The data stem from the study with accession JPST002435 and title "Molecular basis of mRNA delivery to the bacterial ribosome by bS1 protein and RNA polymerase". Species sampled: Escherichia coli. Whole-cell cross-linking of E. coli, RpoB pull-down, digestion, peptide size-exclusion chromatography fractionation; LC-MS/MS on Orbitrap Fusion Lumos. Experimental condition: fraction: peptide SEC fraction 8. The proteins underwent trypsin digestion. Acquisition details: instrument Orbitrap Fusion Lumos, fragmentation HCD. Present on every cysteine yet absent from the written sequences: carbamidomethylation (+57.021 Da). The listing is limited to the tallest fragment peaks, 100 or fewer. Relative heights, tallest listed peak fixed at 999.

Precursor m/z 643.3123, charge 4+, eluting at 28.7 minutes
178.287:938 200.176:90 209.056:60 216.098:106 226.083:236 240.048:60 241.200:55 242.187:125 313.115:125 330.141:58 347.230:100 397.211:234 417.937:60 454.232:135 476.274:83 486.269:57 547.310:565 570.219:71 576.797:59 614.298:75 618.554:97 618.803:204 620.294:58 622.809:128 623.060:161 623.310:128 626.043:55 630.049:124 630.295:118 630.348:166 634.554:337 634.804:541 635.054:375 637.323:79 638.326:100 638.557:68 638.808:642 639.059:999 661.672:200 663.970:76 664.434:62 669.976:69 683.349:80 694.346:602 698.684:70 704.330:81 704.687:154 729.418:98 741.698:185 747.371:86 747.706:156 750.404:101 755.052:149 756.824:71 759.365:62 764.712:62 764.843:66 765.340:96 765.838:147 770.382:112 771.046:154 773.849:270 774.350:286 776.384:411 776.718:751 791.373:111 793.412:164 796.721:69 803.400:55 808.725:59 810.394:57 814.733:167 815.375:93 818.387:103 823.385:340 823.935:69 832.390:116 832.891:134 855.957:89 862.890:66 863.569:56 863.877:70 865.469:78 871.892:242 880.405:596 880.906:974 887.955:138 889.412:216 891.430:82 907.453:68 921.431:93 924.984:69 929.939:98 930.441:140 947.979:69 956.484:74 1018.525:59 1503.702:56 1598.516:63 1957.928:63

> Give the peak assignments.
y3 +SLK 347.23
y4 +E 476.27
y5 +A 547.31
y6 +M[+15.9949] 694.35
y7 +V 793.41
y7++ 397.21
y8 +N 907.45
y8++ 454.23
y16++ 887.96
y17++ +H 956.48
y18+++ +A 661.67
y19+++ +E 704.69
y20+++ +Q 747.37
y21+++ +S 776.38
b15++ 832.39
b16++ +N 889.41
y2-H2O 242.19
y6-CH4SO 630.35
y7-CH4SO 729.42
y16-CH4SO++ 855.96
y17-NH3++ 947.98
b2-H2O 226.08
b3-H2O 313.12
b5-H2O 570.22
b14-H2O++ 773.85
b15-H2O++ 823.39
b16-H2O++ 880.41
b16-NH3++ 880.91
b17-H2O++ 929.94
a2 216.10
prec-H2O++++ 638.81
prec-NH3++++ 639.06
NSQ internal 330.14
y20+++ isotope 747.71
b14-H2O++ isotope 774.35
y21+++ isotope 776.72
b15++ isotope 832.89
b17-H2O++ isotope 930.44

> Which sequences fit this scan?
ENSQEAHEAIRPSDVNVM[+15.9949]AESLK (99%)

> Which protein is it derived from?
DNA topoisomerase 1 (topA, P06612), residues 359 to 381.

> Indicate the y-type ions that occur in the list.
y3, y4, y5, y6, y7, y8, y16, y17, y18, y19, y20 and y21.